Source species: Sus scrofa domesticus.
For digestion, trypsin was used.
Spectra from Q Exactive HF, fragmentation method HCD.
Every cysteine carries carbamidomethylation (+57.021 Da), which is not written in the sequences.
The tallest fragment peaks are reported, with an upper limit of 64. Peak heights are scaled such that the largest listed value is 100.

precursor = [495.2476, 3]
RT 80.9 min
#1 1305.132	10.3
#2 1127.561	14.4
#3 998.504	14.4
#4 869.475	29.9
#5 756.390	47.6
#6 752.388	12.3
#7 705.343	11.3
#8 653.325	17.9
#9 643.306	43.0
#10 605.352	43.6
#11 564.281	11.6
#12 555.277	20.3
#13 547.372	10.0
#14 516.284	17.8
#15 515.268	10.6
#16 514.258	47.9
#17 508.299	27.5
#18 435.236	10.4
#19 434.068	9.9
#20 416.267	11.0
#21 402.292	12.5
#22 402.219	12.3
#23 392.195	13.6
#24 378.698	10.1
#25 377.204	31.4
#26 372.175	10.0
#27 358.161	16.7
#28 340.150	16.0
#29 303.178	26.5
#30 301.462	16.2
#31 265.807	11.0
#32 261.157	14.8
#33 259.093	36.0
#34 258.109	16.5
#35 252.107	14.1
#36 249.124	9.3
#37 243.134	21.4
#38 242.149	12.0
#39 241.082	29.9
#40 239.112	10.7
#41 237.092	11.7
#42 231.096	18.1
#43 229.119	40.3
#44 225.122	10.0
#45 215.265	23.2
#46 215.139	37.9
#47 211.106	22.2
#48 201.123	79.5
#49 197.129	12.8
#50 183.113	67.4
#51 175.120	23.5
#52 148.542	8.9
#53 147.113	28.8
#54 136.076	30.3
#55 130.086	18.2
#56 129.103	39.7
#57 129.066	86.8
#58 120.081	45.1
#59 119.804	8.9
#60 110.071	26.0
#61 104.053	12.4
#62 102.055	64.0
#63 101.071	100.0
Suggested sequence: GAEVEEILEHTEK
Estimated confidence: secure, 99%
Also possible: none close
PTMs: none
Molecular formula: C63H102N16O25
Monoisotopic mass: 1482.7202 Da
Mass error: +0.5 ppm
Backbone bonds with an ion: 9 of 12
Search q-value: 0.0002
Precursor neutral mass: 1482.721 Da
Peak annotations: a2 (101.071), immonium E (102.055), immonium H (110.071), b2 (129.066), y1-18 (129.103), y1-17 (130.086), y1 (147.113), y4-17(2+) (249.124), b3 (258.109), EVE-18 internal (340.150), EVE internal (358.161), EEI internal (372.175), y3 (377.204), y6(2+) (378.698), y7(2+) (435.236), y4 (514.258), y9-18(2+) (555.277), y9(2+) (564.281), y5 (643.306), y12-17(2+) (705.343), y6 (756.390), y7 (869.475), y9 (1127.561)